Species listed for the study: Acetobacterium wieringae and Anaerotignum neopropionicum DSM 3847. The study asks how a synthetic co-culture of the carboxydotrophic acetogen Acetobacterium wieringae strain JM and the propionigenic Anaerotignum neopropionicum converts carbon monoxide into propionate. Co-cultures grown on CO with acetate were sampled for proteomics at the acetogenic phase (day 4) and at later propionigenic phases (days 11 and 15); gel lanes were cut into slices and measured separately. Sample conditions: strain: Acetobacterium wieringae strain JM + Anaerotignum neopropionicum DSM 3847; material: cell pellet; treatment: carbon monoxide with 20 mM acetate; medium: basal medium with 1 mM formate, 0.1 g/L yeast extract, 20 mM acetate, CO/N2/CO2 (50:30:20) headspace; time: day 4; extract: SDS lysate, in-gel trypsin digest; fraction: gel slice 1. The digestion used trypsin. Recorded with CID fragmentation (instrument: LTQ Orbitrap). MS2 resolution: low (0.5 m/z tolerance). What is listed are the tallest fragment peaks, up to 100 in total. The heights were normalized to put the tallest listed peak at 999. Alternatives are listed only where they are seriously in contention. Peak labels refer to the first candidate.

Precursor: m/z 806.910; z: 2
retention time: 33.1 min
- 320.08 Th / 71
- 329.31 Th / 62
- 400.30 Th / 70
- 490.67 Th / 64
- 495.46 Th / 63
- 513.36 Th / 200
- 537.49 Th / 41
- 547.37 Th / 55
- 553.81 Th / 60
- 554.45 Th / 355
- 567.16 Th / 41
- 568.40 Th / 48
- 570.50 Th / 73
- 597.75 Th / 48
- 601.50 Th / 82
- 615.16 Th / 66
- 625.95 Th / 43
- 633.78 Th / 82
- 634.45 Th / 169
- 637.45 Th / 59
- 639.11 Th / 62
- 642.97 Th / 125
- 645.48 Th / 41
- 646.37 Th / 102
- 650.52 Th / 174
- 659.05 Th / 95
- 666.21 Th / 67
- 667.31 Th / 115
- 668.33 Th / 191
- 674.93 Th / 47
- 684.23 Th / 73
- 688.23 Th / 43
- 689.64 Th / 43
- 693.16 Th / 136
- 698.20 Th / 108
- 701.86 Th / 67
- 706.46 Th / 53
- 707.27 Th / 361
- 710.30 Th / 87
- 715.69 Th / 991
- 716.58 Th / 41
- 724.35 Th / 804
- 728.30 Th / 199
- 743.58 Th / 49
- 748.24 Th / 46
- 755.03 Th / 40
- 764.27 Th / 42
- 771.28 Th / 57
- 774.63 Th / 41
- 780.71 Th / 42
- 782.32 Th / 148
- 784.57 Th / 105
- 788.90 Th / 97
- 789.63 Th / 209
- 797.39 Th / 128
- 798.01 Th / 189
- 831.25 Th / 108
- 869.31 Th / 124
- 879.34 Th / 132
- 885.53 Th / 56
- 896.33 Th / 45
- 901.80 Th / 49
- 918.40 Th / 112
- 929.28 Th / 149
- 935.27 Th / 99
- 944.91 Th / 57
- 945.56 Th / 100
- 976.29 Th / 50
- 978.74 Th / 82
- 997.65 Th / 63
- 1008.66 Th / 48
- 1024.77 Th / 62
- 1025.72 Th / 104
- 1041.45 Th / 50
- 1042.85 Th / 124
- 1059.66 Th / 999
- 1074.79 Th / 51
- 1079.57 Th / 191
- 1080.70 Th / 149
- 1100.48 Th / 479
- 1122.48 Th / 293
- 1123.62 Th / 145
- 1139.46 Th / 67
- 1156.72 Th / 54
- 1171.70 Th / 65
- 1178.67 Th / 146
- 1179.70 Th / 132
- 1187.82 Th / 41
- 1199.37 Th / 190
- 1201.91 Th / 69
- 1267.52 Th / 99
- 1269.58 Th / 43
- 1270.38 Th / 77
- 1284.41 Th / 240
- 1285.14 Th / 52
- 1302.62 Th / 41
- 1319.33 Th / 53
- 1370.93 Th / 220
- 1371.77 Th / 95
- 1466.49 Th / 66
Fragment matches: b10+ at 1059.66, b13++ at 724.35, y9+ at 1100.48, y4+ at 554.45, b5+ at 513.36, y5+ at 668.33, y10+ at 1199.37, p-H2O++ at 798.01, y7+ at 929.28, y6+ at 782.32, b12++ at 642.97, b7-NH3+ at 667.31, b9+ at 945.56, b12-NH3+ at 1267.52, b6+ at 570.50, b5-H2O+ at 495.46, y2+ at 329.31, b11+ at 1156.72, b10-H2O+ at 1041.45, y6-H2O+ at 764.27
Suggested sequence: IKTAVGNFNNPQYF
Estimated probability: 0.99
Elemental formula: C75H109N19O21 | Calculated mass: 1611.8045 Da | Explained intensity: 35% | Cleavages seen: 10 of 13 | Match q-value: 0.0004 | Source protein: Copper amine oxidase-like N-terminal domain-containing protein (CLNEO_01590, A0A136WHZ4) | Organism: Anaerotignum neopropionicum | Termini: one end was not made by the enzyme